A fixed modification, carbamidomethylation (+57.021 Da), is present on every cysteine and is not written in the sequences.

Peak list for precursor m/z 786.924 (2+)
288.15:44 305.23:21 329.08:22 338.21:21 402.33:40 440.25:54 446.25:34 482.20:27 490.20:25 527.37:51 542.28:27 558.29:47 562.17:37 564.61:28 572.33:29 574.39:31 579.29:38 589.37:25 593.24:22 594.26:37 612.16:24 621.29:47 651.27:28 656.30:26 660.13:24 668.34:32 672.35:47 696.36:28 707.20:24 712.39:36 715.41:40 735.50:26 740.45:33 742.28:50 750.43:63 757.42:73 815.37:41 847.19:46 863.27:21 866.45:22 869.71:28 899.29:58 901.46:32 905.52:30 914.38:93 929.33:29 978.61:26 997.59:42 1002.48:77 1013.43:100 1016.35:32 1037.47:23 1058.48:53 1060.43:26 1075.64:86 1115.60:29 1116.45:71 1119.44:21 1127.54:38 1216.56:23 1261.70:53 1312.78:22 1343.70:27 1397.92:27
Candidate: TQEVLTQEEINLR (prob. 0.90)
Formula: C66H113N19O25; Monoisotopic mass: 1571.8155 Da; Matched intensity: 20%; Cleavages seen: 8 of 12; Taxon: Leishmania donovani; Neutral mass: 1571.833 Da; Stretches of unproven order: T1-Q2, E3-V4, Q7-E8, L12-R13
Annotated peaks: 288.15 (y2) | 402.33 (y3) | 440.25 (b4-H2O) | 558.29 (y9(2+)) | 672.35 (b6) | 901.46 (y7) | 929.33 (b8) | 1002.48 (y8) | 1058.48 (b9) | 1115.60 (y9) | 1343.70 (y11)

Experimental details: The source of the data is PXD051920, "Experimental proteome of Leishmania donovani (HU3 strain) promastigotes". Organism of origin: Leishmania donovani. Sample conditions: strain: HU3; material: promastigote cells; time: mid-logarithmic growth phase; medium: RPMI with 10% fetal bovine serum and hemin. Enzyme used for proteolysis: trypsin. MS instrument: LTQ Orbitrap Velos. Fragment masses are of low resolution, good to about 0.5 m/z.